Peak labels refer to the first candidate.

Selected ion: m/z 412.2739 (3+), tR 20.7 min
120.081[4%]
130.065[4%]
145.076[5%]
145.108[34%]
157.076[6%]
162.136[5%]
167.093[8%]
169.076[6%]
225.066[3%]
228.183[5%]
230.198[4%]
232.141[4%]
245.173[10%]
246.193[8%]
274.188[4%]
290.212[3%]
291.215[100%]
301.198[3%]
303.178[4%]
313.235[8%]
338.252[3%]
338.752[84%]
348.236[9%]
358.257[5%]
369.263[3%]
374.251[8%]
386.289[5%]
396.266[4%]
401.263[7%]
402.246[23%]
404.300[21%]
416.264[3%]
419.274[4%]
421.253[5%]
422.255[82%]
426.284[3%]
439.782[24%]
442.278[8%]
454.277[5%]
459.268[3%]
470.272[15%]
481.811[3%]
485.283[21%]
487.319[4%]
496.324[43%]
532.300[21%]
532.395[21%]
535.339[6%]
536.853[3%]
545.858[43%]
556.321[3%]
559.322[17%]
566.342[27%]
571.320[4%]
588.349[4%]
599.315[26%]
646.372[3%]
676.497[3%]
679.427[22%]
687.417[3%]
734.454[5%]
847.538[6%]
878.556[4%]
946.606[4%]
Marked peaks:
tag ion 145.11
y1-NH3+ 274.19
y1+ 291.22
y3++ 338.75
y2-H2O+ 386.29
y4++ 396.27
y2+ 404.30
b5++ 416.26
b3-H2O+ 426.28
y5++ 439.78
y6-H2O++ 487.32
y6++ 496.32
b4+ 559.32
LSDK[iTRAQ4plex] internal 588.35
y3+ 676.50
y5+ 878.56
Possible sequences:
#1 [iTRAQ4plex]-VLSDK[iTRAQ4plex]LK[iTRAQ4plex] (0.99)
PTMs: an iTRAQ 4-plex tag on the N-terminus, an iTRAQ 4-plex tag on K5 and an iTRAQ 4-plex tag on K7
Precursor mass error: -1.9 ppm
Backbone bonds with an ion: 6 of 6
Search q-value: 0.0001
Protein: Tropomyosin alpha-1 chain (TPM1, P09493)
Position in protein: 227-233
Taxon: Homo sapiens
Order not fixed by the main ion series: none

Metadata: Organism(s): Homo sapiens. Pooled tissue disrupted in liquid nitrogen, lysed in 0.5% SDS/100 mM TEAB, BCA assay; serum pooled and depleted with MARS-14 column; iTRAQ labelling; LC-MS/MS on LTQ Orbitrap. The protein sample was treated with trypsin for digestion. Acquisition details: instrument LTQ Orbitrap, fragmentation HCD.